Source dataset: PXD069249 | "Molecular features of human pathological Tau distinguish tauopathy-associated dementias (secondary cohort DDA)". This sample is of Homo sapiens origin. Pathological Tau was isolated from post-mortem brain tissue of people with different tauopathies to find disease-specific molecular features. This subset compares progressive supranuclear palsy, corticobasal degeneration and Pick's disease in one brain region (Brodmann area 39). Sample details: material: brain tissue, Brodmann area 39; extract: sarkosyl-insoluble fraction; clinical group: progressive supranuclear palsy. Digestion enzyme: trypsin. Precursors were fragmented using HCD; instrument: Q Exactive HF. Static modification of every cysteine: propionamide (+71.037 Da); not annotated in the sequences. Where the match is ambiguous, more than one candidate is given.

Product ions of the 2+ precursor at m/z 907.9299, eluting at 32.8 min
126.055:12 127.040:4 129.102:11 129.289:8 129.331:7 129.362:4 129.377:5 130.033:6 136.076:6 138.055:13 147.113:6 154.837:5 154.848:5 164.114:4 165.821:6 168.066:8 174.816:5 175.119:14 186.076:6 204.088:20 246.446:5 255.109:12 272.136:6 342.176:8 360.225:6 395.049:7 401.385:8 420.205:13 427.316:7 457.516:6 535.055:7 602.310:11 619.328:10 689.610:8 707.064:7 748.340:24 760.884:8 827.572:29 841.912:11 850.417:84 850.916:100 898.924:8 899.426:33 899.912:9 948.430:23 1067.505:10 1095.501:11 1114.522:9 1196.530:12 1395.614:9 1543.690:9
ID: DRYALTFAEAQEACR
Chance of being right: 99%
Modifications: only the fixed ones | Monoisotopic mass: 1813.8417 Da | Matched intensity: 57% | Bond coverage: 8 of 14 | Source protein: Neurocan core protein (NCAN, O14594) | Location: 169-183 | Species: Homo sapiens | Precursor neutral mass: 1813.845 Da
Peak identities: immonium Y 136.076, y1 175.119, b2-NH3 255.109, b2 272.136, y3 420.205, b5 619.328, y6 748.340, y14-NH3 2+ 841.912, y14 2+ 850.417, y14 2+ isotope 850.916, precursor-H2O 2+ 898.924, precursor-NH3 2+ 899.426, y8 948.430, b9 1067.505, y9 1095.501, y10 1196.530